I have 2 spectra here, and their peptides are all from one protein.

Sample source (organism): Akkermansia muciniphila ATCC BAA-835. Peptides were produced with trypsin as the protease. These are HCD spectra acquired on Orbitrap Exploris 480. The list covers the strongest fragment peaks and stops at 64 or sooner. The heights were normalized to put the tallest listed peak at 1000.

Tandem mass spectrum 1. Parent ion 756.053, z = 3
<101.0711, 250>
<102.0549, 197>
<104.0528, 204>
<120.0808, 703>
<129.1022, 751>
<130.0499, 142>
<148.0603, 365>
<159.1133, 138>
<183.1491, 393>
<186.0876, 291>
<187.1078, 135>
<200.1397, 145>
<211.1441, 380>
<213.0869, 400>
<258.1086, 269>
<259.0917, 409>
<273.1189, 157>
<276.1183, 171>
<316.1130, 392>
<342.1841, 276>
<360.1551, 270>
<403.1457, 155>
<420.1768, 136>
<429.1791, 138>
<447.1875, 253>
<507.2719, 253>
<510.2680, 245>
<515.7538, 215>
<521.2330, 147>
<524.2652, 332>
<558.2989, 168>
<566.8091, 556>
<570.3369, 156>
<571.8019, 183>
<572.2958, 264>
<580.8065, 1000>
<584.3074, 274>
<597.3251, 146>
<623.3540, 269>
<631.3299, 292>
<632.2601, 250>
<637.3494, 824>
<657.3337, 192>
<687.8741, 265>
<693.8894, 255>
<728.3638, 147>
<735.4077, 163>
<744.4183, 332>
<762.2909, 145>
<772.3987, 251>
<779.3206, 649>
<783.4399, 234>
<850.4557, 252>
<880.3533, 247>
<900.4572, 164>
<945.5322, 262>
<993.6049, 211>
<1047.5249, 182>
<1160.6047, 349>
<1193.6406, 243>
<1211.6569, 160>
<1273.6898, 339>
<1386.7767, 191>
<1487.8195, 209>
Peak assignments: y1 +E (148.06); y2 +Q (276.12); y4 +SG (420.18); y7 +PDF (779.32); b5 (570.34); b7 +SD (772.40); b8 +Q (900.46); b9 +F (1047.52); b9++ (524.27); b10 +L (1160.60); b10++ (580.81); b11 +I (1273.69); b11++ (637.35); b12 +L (1386.78); b12++ (693.89); b13 +T (1487.82); b13++ (744.42); b15++ +PD (850.46); y1-H2O (130.05); y2-H2O (258.11); y2-NH3 (259.09); y3-NH3 (316.11); y4-NH3 (403.15); y7-NH3 (762.29); b9-NH3++ (515.75); b10-H2O++ (571.80); b10-NH3++ (572.30); b13-H2O++ (735.41); int GQ (186.09); int PD (213.09); int SGQ (273.12); int PDF (360.16); int PDFS (447.19); Imm-Q (101.07); Imm-E (102.05); Imm-F (120.08)
Best match: RGKDISDQFLILTPDFSGQE
Certainty: very strong

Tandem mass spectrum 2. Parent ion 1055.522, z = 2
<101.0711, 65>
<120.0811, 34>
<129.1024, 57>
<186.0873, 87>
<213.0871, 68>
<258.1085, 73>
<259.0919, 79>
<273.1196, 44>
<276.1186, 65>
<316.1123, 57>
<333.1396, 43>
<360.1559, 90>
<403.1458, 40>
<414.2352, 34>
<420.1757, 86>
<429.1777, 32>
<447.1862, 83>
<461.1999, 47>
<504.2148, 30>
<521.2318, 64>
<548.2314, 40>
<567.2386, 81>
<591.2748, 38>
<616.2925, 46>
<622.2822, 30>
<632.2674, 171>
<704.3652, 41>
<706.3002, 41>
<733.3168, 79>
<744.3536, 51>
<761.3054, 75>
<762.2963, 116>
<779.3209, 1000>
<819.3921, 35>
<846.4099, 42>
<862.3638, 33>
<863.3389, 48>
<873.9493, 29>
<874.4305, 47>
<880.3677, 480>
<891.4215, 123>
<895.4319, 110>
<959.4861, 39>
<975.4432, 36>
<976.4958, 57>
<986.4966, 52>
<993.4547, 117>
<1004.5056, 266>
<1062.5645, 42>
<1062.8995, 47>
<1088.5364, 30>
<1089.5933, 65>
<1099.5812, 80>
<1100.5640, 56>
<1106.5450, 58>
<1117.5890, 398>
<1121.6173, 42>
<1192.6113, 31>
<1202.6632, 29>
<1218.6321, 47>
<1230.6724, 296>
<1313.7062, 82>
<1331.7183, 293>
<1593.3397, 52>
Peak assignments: y2 +QE (276.12); y3 +G (333.14); y4 +S (420.18); y5 +F (567.24); y7 +PD (779.32); y8 +T (880.37); y9 +L (993.45); y10 +I (1106.55); b4 (414.24); b6 +SD (616.29); b7 +Q (744.35); b8 +F (891.42); b9 +L (1004.51); b10 +I (1117.59); b11 +L (1230.67); b12 +T (1331.72); y2-H2O (258.11); y2-NH3 (259.09); y3-NH3 (316.11); y4-NH3 (403.15); y7-H2O (761.31); y7-NH3 (762.30); y8-H2O (862.36); y8-NH3 (863.34); y9-H2O (975.44); y10-H2O (1088.54); b9-H2O (986.50); b10-H2O (1099.58); b10-NH3 (1100.56); b12-H2O (1313.71); a10 (1089.59); int GQ (186.09); int PD (213.09); int SGQ (273.12); int PDF (360.16); int PDFS (447.19); int TPDF (461.20); int PDFSGQ (632.27); Imm-Q (101.07); Imm-F (120.08)
Best match: GKDISDQFLILTPDFSGQE
Certainty: very strong

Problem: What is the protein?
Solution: Prepilin-type N-terminal cleavage/methylation domain-containing protein (Amuc_0394, B2UNC1).

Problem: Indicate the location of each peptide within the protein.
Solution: RGKDISDQFLILTPDFSGQE (233-252), GKDISDQFLILTPDFSGQE (234-252).

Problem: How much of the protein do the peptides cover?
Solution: In residues: 20 of 252, or 8%.